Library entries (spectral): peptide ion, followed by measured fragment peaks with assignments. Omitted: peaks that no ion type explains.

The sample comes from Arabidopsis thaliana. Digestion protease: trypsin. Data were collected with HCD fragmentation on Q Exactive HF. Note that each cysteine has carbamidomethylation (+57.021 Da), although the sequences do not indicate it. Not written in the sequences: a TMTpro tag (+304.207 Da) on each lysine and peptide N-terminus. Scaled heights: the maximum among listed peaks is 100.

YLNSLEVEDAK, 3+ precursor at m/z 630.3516
Masse 102.06 Int. 27 "immonium E"
Masse 136.08 Int. 50 "immonium Y"
Masse 305.21 Int. 50 "intact tag"
Masse 451.32 Int. 100 "y1"
Masse 468.28 Int. 29 "b1"
Masse 522.36 Int. 30 "y2"
Masse 581.36 Int. 20 "b2"
Masse 637.39 Int. 23 "y3"
Masse 695.41 Int. 29 "b3"
Masse 764.43 Int. 23 "b4-18"
Masse 782.44 Int. 42 "b4"
Match probability: 90%

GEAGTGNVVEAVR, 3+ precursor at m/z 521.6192
Masse 102.06 Int. 14 "immonium E"
Masse 158.09 Int. 17 "y1-17"
Masse 175.12 Int. 70 "y1"
Masse 257.16 Int. 12 "y2-17"
Masse 305.21 Int. 80 "intact tag"
Masse 345.22 Int. 29 "y3"
Masse 474.27 Int. 60 "y4"
Masse 491.28 Int. 67 "b2"
Masse 562.32 Int. 37 "b3"
Masse 573.34 Int. 100 "y5"
Masse 619.34 Int. 38 "b4"
Masse 672.40 Int. 19 "y6"
Masse 777.41 Int. 13 "b6"
Masse 786.45 Int. 12 "y7"
Masse 843.47 Int. 13 "y8"
Masse 891.45 Int. 21 "b7"
Match probability: 99%

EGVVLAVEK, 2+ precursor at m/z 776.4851
Masse 305.21 Int. 52 "intact tag"
Masse 406.26 Int. 19 "a1"
Masse 434.26 Int. 82 "b1"
Masse 451.32 Int. 98 "y1"
Masse 491.28 Int. 42 "b2"
Masse 562.35 Int. 48 "a3"
Masse 580.36 Int. 52 "y2"
Masse 590.35 Int. 97 "b3"
Masse 661.42 Int. 12 "y3-18"
Masse 679.43 Int. 39 "y3"
Masse 689.42 Int. 100 "b4"
Masse 750.47 Int. 52 "y4"
Masse 802.50 Int. 67 "b5"
Masse 863.55 Int. 32 "y5"
Masse 873.54 Int. 63 "b6"
Masse 962.62 Int. 17 "y6"
Masse 972.61 Int. 27 "b7"
Masse 1101.65 Int. 14 "b8"
Match probability: 99%

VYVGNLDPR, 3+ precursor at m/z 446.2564
Masse 136.08 Int. 36 "immonium Y"
Masse 172.07 Int. 4 "GN internal"
Masse 175.12 Int. 28 "y1"
Masse 254.16 Int. 4 "y2-18"
Masse 255.15 Int. 9 "y2-17"
Masse 272.17 Int. 100 "y2"
Masse 305.21 Int. 22 "intact tag"
Masse 376.29 Int. 17 "a1"
Masse 404.28 Int. 58 "b1"
Masse 539.35 Int. 7 "a2"
Masse 567.35 Int. 39 "b2"
Masse 671.35 Int. 5 "y6"
Masse 723.44 Int. 4 "b4"
Match probability: 99%